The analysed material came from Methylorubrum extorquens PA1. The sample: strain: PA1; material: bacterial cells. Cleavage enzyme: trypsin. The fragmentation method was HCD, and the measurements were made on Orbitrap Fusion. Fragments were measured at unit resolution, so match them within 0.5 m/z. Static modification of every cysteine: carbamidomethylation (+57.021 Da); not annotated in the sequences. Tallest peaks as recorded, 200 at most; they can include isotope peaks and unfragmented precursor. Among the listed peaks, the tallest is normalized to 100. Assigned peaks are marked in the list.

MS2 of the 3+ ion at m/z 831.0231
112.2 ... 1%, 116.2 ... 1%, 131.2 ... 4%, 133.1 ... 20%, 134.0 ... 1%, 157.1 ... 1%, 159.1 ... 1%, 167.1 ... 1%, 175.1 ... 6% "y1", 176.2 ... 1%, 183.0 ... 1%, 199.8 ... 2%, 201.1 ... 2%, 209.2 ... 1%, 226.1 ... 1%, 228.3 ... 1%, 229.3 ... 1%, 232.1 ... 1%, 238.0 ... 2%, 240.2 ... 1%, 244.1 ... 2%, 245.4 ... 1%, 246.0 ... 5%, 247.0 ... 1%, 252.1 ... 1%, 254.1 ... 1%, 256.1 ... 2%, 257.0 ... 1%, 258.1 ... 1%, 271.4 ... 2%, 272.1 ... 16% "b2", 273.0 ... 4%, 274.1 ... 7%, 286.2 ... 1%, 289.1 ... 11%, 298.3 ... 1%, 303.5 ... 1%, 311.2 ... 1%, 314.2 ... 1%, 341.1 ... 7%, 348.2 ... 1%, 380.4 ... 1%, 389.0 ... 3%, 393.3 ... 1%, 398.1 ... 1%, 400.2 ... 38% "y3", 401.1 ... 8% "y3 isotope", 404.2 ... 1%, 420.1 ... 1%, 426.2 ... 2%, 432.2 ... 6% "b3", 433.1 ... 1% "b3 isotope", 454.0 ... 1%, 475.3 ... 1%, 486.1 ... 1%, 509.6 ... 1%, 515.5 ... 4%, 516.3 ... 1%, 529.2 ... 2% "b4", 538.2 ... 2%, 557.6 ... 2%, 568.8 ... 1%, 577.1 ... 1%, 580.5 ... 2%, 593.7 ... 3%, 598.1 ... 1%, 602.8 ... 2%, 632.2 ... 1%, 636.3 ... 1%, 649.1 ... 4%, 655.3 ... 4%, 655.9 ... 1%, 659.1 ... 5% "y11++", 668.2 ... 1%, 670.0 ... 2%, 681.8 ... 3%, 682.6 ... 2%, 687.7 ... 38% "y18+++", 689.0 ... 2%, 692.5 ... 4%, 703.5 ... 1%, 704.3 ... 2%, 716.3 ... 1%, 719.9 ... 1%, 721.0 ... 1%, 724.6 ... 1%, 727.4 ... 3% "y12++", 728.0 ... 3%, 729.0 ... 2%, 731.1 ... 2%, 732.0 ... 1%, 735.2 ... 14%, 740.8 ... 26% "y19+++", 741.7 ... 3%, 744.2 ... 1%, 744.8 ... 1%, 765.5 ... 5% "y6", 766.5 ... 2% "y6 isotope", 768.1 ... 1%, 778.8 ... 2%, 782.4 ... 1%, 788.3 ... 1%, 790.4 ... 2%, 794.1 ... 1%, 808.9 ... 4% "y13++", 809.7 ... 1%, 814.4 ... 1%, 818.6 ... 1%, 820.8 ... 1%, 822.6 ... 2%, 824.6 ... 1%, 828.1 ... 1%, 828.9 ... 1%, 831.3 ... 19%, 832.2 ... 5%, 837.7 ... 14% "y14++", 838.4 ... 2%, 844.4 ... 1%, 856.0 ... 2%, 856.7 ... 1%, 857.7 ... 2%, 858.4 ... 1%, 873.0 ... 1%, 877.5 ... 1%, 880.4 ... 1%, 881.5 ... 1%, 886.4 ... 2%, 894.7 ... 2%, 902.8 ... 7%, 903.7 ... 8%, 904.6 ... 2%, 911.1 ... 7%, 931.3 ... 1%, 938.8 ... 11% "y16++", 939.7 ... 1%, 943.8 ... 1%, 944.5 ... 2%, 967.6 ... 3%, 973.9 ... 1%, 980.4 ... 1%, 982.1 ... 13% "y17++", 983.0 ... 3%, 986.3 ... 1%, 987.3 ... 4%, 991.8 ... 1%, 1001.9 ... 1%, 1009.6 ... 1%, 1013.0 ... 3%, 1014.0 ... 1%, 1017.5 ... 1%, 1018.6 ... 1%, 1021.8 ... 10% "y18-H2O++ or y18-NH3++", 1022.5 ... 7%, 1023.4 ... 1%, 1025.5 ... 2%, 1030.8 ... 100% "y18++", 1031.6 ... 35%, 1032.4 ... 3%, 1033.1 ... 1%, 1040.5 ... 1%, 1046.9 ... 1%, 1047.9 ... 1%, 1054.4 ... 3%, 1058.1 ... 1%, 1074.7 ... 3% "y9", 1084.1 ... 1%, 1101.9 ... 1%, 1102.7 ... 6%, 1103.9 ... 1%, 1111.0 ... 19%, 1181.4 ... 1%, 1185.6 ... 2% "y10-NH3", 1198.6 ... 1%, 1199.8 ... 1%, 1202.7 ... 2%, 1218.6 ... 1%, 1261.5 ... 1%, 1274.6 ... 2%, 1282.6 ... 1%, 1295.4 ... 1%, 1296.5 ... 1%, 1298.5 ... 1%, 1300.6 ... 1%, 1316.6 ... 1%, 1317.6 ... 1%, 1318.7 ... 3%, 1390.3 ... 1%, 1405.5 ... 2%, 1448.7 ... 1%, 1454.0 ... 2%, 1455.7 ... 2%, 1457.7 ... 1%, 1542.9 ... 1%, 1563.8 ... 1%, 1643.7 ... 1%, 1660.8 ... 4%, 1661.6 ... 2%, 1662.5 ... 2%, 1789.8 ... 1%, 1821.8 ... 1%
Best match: [Carbamyl]-DICPSAMGYHNQGHDSYDPKR (prob. 0.80)
Neutral mass: 2490.047 Da